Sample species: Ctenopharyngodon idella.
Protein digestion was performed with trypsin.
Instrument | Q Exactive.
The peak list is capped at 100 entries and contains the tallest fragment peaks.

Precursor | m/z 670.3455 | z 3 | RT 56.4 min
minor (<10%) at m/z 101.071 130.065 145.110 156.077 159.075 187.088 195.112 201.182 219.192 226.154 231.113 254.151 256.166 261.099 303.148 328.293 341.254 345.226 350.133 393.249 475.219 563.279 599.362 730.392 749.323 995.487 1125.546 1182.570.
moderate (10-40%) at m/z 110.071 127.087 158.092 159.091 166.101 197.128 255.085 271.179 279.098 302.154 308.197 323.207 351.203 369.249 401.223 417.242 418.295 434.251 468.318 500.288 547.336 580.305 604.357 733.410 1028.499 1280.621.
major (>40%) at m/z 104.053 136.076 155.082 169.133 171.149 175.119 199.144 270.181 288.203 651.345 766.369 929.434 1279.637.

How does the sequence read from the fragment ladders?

Charge 3+ and m/z 670.3455 put the neutral mass of the precursor at 2008.015 Da.

y series, reading in from the C-terminus, initial value water plus a proton (19.018):
y1 175.119: +156.101 = R
y2 288.203: +113.084 = L/I
y3 417.242: +129.039 = E
y4 580.305: +163.063 = Y
y5 651.345: +71.040 = A
y6 766.369: +115.024 = D
y7 929.434: +163.065 = Y
y8 1028.499: +99.065 = V
y9 1125.546: +97.047 = P
y10 1182.570: +57.024 = G
y11 1279.637: +97.067 = P
Taking the last y ion from MH+ leaves 729.38 = an unassigned stretch

In the b series, reading runs from the N-terminus and begins at a proton (1.007):
b2 199.144: +198.137 = tentatively V + V
b 468.318: +269.174 = maybe L/I + R; order not shown
b 599.362: +131.044 = M
b 730.392: +131.030 = M

These singly charged ions give only part of the sequence: {198.137}{269.174}MMPGPVYDAYELR. Leu and Ile weigh the same, so both are written L.

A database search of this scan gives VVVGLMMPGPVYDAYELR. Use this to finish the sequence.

198.137: VV, 198.137 by calculation
269.174: VGL, 269.174 by calculation
Its calculated mass is 2008.016 Da, and the precursor gives 2008.015.

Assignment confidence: 99%
Labelled peaks: 104.053 imm(M), 127.087 int PG-CO, 136.076 imm(Y), 155.082 int PG, 158.092 y1-NH3, 169.133 int PV-CO, 171.149 a2, 175.119 y1, 197.128 int PV, 199.144 b2, 256.166 int VVG, 270.181 int VGL, 271.179 y2-NH3, 279.098 int YD, 288.203 y2, 302.154 int GLM, 350.133 int YDA, 351.203 int PGPV, 369.249 int VVGL, 401.223 int VGLM, 417.242 y3, 468.318 b5, 475.219 int PVYD, 563.279 y9 2+, 580.305 y4, 599.362 b6, 651.345 y5, 730.392 b7, 766.369 y6, 929.434 y7, 1028.499 y8, 1125.546 y9, 1182.570 y10, 1279.637 y11